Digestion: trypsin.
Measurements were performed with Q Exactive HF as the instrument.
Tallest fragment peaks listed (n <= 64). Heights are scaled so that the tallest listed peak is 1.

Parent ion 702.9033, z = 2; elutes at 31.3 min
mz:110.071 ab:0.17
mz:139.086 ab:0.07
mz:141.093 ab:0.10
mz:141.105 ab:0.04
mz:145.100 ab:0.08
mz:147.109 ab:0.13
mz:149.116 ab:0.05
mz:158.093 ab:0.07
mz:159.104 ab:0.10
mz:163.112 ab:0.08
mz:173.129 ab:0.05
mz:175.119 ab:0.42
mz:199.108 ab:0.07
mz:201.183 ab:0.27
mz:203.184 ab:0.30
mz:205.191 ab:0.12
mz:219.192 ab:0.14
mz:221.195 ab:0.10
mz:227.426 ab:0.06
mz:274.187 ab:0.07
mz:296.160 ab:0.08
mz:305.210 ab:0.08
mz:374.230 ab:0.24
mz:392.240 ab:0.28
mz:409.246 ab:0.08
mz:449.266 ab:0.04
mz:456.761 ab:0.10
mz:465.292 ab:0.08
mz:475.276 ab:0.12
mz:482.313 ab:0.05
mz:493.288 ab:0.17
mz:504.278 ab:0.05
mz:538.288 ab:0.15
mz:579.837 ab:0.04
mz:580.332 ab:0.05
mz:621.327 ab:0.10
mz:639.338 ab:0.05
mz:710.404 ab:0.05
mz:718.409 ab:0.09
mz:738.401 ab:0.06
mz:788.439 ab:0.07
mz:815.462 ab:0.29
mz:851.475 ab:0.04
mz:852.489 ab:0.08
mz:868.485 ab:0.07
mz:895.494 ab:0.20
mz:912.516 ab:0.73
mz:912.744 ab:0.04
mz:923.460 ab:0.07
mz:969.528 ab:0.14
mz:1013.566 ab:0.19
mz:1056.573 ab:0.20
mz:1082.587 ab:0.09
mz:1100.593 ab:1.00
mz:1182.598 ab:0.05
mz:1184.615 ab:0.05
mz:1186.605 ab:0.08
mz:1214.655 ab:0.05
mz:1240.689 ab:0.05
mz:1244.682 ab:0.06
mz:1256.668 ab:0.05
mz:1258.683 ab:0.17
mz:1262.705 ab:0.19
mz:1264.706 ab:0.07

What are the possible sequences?
[+304.2054]-STPPTLETVR
Assignment confidence: 99%
Could also be: none in contention

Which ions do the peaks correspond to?
912.516 [y8], 175.119 [y1], 815.462 [y7], 392.240 [b1], 895.494 [y8-NH3], 1013.566 [y9], 493.288 [b2], 538.288 [PPTLE internal], 456.761 [y8²⁺], 718.409 [y6], 409.246 [PPTL internal], 296.160 [TPP internal], 788.439 [b5], 274.187 [y2], 158.093 [y1-NH3], 639.338 [PPTLET internal], 504.278 [y4]